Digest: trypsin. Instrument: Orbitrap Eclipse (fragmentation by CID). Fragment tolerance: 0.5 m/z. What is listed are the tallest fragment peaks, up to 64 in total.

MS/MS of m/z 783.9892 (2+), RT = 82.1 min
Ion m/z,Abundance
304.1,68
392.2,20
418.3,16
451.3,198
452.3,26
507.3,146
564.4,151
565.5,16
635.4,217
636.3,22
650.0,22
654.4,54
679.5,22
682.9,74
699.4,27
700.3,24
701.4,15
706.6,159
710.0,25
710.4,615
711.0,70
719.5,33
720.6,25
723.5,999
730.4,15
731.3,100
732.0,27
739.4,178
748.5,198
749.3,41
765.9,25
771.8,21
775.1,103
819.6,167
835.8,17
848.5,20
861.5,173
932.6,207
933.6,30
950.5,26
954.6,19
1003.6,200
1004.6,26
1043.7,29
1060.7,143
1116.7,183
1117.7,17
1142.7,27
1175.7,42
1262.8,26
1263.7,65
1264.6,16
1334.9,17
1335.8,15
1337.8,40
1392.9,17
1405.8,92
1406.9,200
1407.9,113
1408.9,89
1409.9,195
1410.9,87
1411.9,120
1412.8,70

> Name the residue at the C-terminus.
It is lysine (K).

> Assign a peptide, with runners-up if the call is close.
[+304.2071]-SDQILAALK[+304.2071] (99%)

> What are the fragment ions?
392.2	b1
451.3	y1
452.3	y1 13C
507.3	b2
564.4	y2
565.5	y2 13C
635.4	y3 or b3
706.6	y4
730.4	b4-H2O
731.3	b4-NH3
748.5	b4
775.1	p-H2O++
819.6	y5
861.5	b5
932.6	y6
933.6	y6 13C
1003.6	b7
1004.6	b7 13C
1043.7	y7-NH3
1060.7	y7
1116.7	b8
1117.7	b8 13C
1175.7	y8